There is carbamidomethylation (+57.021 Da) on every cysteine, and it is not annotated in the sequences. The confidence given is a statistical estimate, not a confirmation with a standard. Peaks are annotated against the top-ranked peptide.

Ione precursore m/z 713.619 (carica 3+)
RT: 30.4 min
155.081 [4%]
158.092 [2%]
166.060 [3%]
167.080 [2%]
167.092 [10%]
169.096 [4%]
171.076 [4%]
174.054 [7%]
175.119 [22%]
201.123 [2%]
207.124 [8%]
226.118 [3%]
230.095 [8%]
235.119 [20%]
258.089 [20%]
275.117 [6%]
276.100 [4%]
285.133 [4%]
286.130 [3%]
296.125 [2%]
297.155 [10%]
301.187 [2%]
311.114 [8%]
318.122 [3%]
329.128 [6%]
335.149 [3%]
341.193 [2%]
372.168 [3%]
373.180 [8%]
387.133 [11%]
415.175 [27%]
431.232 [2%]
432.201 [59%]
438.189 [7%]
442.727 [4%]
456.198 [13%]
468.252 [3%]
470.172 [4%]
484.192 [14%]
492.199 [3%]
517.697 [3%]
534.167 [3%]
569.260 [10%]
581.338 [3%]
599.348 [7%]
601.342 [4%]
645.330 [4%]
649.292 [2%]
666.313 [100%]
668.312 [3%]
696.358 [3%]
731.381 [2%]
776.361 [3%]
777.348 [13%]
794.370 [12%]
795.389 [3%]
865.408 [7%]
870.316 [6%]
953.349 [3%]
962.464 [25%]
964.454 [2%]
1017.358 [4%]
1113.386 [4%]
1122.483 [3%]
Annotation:
175.119	y1 +R
335.149	y2 +C
432.201	y3 +P
569.260	y4 +H
285.133	y4++
666.313	y5 +P
794.370	y6 +Q
865.408	y7 +A
962.464	y8 +P
1122.483	y9 +C
484.192	b4
870.316	b7 +PCE
1017.358	b8 +M[Oxidation]
158.092	y1-NH3
318.122	y2-NH3
415.175	y3-NH3
649.292	y5-NH3
777.348	y6-NH3
953.349	b8-CH4SO
1113.386	b9-CH4SO
456.198	a4
169.096	int. PA
207.124	int. HP-CO
226.118	int. QP
230.095	int. PC-CO
235.119	int. HP
258.089	int. PC
276.100	int. W[Dioxidation]G
297.155	int. PAQ
329.128	int. CPA
387.133	int. PCE
492.199	int. PHPC
534.167	int. PCEM[Oxidation]
Peptide candidates:
  AW[Dioxidation]GHPCEM[Oxidation]CPAQPHPCR, 85%
PTMs: dioxidation on W2 and oxidation on M8; Chemical formula: C87H127N29O27S4; Explained intensity: 78%; Bond coverage: 11 of 16; Source protein: Fibrillin-1 (FBN1, P35555); Protein positions: 216-232; Organism: Homo sapiens; Measured neutral mass: 2137.835 Da; Residues whose order the peaks leave open: A1-H4, P5-E7

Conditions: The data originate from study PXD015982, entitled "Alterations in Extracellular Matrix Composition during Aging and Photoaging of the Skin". The biological source of the sample is Homo sapiens. Sample details: material: skin, inner arm (sun-protected). Protein digestion was performed with trypsin. The spectra were recorded on LTQ Orbitrap Velos.